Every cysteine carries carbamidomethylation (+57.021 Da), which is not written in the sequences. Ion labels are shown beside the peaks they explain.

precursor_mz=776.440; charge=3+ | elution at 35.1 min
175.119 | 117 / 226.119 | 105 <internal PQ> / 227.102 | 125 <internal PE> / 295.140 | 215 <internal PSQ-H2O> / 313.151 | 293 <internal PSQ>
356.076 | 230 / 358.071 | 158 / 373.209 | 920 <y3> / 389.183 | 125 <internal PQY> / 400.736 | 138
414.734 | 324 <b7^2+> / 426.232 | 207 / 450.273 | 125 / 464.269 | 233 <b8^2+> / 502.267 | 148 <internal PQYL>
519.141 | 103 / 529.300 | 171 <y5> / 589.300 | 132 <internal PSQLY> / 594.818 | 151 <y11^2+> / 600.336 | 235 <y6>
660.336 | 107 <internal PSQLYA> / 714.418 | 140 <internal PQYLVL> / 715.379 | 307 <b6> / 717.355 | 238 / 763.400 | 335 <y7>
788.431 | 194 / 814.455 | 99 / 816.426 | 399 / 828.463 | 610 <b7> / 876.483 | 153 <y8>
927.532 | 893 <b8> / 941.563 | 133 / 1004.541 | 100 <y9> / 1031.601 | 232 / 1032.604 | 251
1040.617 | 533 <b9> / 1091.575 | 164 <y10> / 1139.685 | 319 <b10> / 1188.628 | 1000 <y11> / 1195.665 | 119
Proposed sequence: TPKPQYLVLVPSQLYAGVPEK
Match confidence: 0.99
Other possibilities: none in contention
Elemental formula: C110H175N25O30
Theoretical neutral mass: 2326.2937 Da
Bonds covered: 12 of 20
Cleavage: one end was not made by the enzyme
Order taken from the database: T1-Y6, G17-V18, P19-K21

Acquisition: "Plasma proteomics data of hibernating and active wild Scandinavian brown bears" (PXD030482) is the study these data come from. Sample from Ursus arctos arctos. Sample conditions: material: blood plasma (EDTA); extract: 50K MWCO filter permeate. Enzyme: trypsin. Fragmentation was carried out by HCD, with Q Exactive HF as the instrument.